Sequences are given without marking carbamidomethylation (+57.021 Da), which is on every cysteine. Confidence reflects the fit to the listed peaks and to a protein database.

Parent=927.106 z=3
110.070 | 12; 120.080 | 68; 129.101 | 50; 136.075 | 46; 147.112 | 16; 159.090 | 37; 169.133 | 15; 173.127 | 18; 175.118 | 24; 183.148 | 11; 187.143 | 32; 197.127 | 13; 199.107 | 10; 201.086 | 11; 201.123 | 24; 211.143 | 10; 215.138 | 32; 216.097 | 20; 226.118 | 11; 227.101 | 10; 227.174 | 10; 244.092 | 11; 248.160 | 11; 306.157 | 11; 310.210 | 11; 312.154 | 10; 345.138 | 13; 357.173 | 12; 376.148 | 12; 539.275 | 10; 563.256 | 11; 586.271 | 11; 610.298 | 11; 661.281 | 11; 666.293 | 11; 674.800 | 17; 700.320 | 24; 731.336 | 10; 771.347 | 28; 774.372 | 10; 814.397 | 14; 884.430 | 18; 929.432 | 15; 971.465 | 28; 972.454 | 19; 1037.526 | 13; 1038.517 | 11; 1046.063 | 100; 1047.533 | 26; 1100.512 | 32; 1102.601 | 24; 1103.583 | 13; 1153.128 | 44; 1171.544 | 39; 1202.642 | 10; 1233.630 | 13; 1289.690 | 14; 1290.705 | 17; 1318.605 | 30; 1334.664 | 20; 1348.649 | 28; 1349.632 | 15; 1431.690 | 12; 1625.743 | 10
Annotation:
  175.12 y1
  306.16 y2
  563.26 y4
  700.32 y5
  771.35 y6
  884.43 y7
  971.47 y8
  1100.51 y9
  1171.54 y10
  586.27 y10²⁺
  1318.61 y11
  1431.69 y12
  216.10 b2
  345.14 b3
  674.80 b12²⁺
  731.34 b13²⁺
  666.29 b12-NH3²⁺
  661.28 internal PESFAE
  110.07 immonium H
  120.08 immonium F
Likeliest peptide: TNETNKPESFAELFAESLAHQEMR, 99%
Modified residues: none
Elemental formula: C119H183N33O42S
Cleavages seen: 13 of 23
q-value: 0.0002
Neutral mass: 2778.296 Da

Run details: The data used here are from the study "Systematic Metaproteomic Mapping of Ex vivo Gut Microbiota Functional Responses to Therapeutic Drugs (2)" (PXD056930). The sample: organism: human gut metagenome; material: feces (ex vivo cultured gut microbiota). Digest: trypsin. Instrument: Orbitrap Exploris 480; fragmentation: HCD.